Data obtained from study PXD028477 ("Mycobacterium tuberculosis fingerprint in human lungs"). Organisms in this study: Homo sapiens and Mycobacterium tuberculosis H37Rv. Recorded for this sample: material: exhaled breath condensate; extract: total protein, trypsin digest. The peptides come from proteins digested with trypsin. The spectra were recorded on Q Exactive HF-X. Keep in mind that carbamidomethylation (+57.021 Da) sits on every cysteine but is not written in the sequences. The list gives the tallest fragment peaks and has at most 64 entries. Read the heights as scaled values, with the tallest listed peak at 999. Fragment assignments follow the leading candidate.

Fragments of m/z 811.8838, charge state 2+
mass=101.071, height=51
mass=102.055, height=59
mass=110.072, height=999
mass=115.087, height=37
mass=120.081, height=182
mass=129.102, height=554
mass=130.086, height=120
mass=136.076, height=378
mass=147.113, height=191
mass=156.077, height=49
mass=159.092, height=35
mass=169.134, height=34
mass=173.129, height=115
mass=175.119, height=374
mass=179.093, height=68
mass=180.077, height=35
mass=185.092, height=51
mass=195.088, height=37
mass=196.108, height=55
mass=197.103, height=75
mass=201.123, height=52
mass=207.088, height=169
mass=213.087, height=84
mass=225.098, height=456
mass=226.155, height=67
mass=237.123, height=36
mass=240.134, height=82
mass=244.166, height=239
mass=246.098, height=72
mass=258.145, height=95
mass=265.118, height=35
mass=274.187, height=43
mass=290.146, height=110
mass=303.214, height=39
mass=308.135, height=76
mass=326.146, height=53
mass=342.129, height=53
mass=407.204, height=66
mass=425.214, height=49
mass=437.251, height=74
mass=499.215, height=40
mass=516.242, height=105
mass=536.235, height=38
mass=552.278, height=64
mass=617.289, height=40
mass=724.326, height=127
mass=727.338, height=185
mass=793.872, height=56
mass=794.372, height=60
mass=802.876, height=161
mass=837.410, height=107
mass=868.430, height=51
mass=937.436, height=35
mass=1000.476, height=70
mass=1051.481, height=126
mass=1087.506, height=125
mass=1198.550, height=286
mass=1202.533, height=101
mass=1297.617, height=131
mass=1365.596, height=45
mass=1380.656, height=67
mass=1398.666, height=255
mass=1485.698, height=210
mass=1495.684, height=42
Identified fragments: 102.055 (E immonium); 110.072 (H immonium); 120.081 (F immonium); 173.129 (int(TV-CO)); 175.119 (y1); 197.103 (a2); 201.123 (int(TV)); 207.088 (b2-H2O); 225.098 (b2); 290.146 (y2); 308.135 (b3-H2O); 326.146 (b3); 342.129 (int(PED)); 407.204 (b4-H2O); 425.214 (b4); 499.215 (y4-NH3); 516.242 (y4); 727.338 (y6); 802.876 (parent-H2O²⁺); 937.436 (y8-NH3); 1051.481 (y9); 1198.550 (y10); 1297.617 (y11); 1380.656 (y12-H2O); 1398.666 (y12); 1485.698 (y13)
Top hit: HSTVFD[Dehydrated]NLPNPEDR (probable, 90%)
Modifications: dehydration on D6; Calculated monoisotopic mass: 1621.7485 Da; Intensity explained: 56%; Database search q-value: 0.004; Source protein: Serotransferrin (TF, Q29443); Position in protein: 230-243; Observed mass: 1621.753 Da